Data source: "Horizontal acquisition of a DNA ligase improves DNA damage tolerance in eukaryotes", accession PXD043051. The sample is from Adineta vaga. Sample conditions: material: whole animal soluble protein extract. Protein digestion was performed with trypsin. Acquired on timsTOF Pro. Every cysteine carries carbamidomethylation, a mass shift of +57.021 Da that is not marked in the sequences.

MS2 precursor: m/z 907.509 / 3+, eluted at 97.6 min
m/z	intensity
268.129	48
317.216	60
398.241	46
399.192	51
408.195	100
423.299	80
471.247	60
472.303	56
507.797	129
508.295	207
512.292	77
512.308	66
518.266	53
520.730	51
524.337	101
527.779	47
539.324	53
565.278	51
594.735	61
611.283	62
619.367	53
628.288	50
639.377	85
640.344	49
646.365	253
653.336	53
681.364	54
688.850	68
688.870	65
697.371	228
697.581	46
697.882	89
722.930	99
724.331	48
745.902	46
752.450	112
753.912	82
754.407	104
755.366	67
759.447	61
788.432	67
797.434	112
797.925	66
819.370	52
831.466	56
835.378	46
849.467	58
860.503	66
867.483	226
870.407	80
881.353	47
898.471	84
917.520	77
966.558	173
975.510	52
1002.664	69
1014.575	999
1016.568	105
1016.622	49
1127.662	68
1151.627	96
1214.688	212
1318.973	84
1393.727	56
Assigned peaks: 646.365 [y6], 759.447 [y7], 860.503 [y8], 917.520 [y9], 1014.575 [y10], 507.797 [y10 2+], 1127.662 [y11], 1214.688 [y12], 849.467 [y16 2+], 524.337 [b5], 639.377 [b6], 752.450 [b7], 867.483 [b8], 966.558 [b9], 1151.627 [b11], 1393.727 [b13], 423.299 [internal PILV]
Call: TPILVDLDVGQNQISIPGTIAAMVVR
Estimated confidence: 99%
Mods: none
Molecular formula: C120H206N32O37S
Calculated mass: 2719.4942 Da
Intensity explained: 46%
Bond coverage: 15 of 25
Neutral mass: 2719.505 Da
Residues the ladder does not order: T1-V5, N12-Q13, A21-R26